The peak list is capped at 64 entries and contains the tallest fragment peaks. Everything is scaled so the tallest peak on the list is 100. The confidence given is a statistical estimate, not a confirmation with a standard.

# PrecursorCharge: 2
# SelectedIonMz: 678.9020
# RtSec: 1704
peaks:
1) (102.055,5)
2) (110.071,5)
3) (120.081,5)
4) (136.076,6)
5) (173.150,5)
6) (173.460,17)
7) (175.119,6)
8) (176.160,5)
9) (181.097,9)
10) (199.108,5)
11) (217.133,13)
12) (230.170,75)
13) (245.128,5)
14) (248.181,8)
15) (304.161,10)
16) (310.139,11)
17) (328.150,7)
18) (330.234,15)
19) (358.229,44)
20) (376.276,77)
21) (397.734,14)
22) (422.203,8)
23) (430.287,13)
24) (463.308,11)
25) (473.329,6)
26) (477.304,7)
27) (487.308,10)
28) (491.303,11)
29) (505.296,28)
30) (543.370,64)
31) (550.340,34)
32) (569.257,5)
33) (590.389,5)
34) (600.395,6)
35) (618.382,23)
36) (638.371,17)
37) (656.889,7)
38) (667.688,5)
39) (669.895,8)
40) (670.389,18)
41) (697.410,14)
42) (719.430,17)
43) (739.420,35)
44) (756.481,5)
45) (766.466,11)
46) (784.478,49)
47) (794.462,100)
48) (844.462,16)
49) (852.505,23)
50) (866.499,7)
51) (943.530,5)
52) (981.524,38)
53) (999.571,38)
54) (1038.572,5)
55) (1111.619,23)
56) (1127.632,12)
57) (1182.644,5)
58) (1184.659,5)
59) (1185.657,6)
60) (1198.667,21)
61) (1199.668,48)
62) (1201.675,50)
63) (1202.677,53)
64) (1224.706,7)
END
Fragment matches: imm F = 120.08, whole tag = 230.17, a1+ = 330.23, b1+ = 358.23, y1+ = 376.28, a2+ = 477.30, y2+ = 491.30, b2+ = 505.30, a3+ = 590.39, b3+ = 618.38, y3+ = 638.37, precursor-H2O++ = 669.90, precursor-NH3++ = 670.39, b4+ = 719.43, y4+ = 739.42, y5+ = 852.51, b5+ = 866.50, b6+ = 981.52, y6+ = 999.57
Best match: (+229.16)-QFLTFDK(+229.16)
Estimated confidence: almost certain
Mods: a TMT 6/10/11-plex tag on the N-terminus and a TMT 6/10/11-plex tag on K7
Monoisotopic mass: 1355.7855 Da
Precursor error: +2.9 ppm
Intensity explained: 40%
Bonds covered: 6 of 6
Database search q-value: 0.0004
Protein: EF-hand domain-containing protein 1 (EFHC1, Q5JVL4)
Species: Homo sapiens
Neutral mass: 1355.789 Da
Residues whose order the peaks leave open: none

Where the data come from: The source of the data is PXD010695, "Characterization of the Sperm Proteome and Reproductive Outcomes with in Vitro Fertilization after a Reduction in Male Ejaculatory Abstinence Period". Source species: Homo sapiens. Proteins were subjected to digestion with trypsin. The instrument in this experiment was Orbitrap Fusion; ions were fragmented by HCD.